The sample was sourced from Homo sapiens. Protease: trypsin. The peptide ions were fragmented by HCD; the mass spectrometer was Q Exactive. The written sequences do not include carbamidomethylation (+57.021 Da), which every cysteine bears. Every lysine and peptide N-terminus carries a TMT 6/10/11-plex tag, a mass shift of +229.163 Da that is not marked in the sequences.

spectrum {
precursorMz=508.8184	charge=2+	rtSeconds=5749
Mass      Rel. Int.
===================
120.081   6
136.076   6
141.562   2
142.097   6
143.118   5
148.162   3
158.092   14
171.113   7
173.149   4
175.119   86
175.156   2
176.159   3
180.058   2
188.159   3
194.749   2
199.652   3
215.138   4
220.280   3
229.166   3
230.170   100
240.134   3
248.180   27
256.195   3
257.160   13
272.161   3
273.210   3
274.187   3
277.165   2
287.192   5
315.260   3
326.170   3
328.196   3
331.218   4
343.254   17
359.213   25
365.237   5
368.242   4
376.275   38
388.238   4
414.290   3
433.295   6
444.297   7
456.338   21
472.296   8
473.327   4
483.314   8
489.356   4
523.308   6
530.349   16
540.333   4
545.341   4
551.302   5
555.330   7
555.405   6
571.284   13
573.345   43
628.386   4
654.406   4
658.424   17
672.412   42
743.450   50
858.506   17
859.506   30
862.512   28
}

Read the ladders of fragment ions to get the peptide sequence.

The precursor at m/z 508.8184 with charge 2+ has a neutral mass of 1015.622 Da.

The y series goes from the C-terminus, and its starting value is water plus a proton (19.018):
y1 175.119: +156.101 = R
y2 274.187: +99.068 = V
y4 444.297: +170.110 = perhaps A + V, or G + L/I (order unknown)
y5 545.341: +101.044 = T
y6 658.424: +113.083 = L/I
What remains between the final y ion and the whole peptide (MH+)? 358.21 = E with the terminal +229.16

b series (read from the N-terminus; start 1.007, a proton):
b1 359.213: +358.206 = E with the terminal +229.16
b2 472.296: +113.083 = L/I
b3 573.345: +101.049 = T
b4 672.412: +99.067 = V
b5 743.450: +71.038 = A
From the last b ion to the whole peptide (MH+, less water): 255.17 = perhaps R + V (order unknown)

The matched peptide is ELTVAVR, calculated mass 1015.623 Da. These steps cannot tell L from I.

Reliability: 0.99
Assignments: int. VA-CO = 143.118, y1-NH3 = 158.092, int. VA = 171.113, y1 = 175.119, int. LT = 215.138, cleaved tag = 230.170, y2-NH3 = 257.160, int. TVA = 272.161, y2 = 274.187, y3-NH3 = 328.196, a1 = 331.218, b1 = 359.213, y4 = 444.297, b2 = 472.296, y5 = 545.341, b3-H2O = 555.330, b3 = 573.345, b4-H2O = 654.406, y6 = 658.424, b4 = 672.412, b5 = 743.450